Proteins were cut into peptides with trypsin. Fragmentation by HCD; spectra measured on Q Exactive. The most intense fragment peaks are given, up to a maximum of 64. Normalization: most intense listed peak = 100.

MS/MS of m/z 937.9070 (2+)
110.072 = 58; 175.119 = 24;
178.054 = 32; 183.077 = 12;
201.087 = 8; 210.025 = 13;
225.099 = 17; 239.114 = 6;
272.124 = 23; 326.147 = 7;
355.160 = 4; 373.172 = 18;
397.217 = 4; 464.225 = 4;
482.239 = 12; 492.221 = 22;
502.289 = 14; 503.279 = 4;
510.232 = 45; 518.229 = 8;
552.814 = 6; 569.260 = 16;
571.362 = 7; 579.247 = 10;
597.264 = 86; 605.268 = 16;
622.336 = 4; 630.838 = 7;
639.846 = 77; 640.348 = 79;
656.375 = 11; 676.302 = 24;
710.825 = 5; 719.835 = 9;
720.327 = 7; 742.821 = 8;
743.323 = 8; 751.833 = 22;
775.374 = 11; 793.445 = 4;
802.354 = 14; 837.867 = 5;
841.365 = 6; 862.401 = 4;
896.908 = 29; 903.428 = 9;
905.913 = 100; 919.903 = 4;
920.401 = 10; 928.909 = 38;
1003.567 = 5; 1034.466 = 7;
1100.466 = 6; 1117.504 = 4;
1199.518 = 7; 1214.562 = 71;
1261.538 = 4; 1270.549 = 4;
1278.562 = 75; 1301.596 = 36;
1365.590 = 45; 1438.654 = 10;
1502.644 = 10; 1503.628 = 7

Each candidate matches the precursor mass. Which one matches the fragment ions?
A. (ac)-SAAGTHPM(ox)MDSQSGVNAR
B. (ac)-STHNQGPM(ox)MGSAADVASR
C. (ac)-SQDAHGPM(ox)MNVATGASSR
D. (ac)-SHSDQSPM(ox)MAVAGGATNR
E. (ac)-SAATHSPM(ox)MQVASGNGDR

E, which is (ac)-SAATHSPM(ox)MQVASGNGDR. Matched b and y ions stand at 5 for A, 1 for B, 2 for C, 1 for D and 22 for E.

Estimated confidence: high
Could also be: (ac)-SAATHSPMM(ox)QVASGNGDR, very low
Peak annotations, assuming the first:
p-CH4SO 2+ 905.913
b6 597.264
y12 1278.562
y12-CH4SO 1214.562
imm. H 110.072
y13 1365.590
b5 510.232
p-H2O 2+ 928.909
y13-CH4SO 1301.596
y7 676.302
y1 175.119
b3 272.124
b5-H2O 492.221
y14 2+ 751.833
b4 373.172
internal HS 225.099
y6 605.268
y15 2+ 802.354
a5 482.239
b2-H2O 183.077
y8 775.374
b6-H2O 579.247
y14 1502.644
y14-CH4SO 1438.654
y9 903.428
y14-NH3 2+ 743.323
b2 201.087
y5 518.229
y14-H2O 2+ 742.821
y10 1034.466
b11 1199.518
internal THS 326.147
b8 841.365
b10 1100.466
internal TH 239.114
y16 2+ 837.867
y11-CH4SO 1117.504
b4-H2O 355.160
y12-NH3 1261.538
b12 1270.549